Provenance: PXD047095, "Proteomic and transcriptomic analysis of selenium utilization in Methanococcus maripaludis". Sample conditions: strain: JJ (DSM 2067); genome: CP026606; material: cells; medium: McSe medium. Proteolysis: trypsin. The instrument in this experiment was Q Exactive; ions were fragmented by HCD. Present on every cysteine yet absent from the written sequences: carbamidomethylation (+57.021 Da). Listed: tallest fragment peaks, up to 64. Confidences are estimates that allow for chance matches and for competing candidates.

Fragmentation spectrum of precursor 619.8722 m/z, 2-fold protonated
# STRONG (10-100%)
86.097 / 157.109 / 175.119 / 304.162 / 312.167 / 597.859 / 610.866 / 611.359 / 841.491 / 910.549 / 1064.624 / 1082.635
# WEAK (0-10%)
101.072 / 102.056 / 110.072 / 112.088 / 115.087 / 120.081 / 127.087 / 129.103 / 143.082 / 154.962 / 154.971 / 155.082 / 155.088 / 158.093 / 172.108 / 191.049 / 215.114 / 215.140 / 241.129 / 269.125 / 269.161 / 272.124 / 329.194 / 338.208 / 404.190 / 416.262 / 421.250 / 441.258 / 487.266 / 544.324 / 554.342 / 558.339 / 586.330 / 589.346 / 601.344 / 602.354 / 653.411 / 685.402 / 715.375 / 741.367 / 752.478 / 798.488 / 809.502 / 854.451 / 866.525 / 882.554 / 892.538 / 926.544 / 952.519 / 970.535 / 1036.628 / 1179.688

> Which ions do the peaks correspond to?
175.119 y1+ +R
329.194 y3+ +PG
487.266 y5+ +GT
586.330 y6+ +V
685.402 y7+ +V
798.488 y8+ +I
926.544 y9+ +Q
1082.635 y11+ +GV
441.258 b4+
554.342 b5+ +I
653.411 b6+ +V
752.478 b7+ +V
809.502 b8+ +G
910.549 b9+ +T
1064.624 b11+ +PG
157.109 y1-H2O+
158.093 y1-NH3+
215.114 y2-NH3+
312.167 y3-NH3+
892.538 b9-H2O+
882.554 a9+
1036.628 a11+
610.866 p-H2O++
611.359 p-NH3++
127.087 int PG-CO
155.082 int PG
86.097 L/I immonium
101.072 Q immonium
112.088 R-NH3 immonium

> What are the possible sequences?
RGVQIVVGTPGR
Estimated confidence: 99%

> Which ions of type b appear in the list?
b4, b5, b6, b7, b8, b9 and b11.

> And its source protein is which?
RNA helicase (HNP90_001092, A0A7J9PGI7), residues 120 to 131; it is shared, with other genes numbering 7.

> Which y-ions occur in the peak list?
y1, y3, y5, y6, y7, y8, y9 and y11.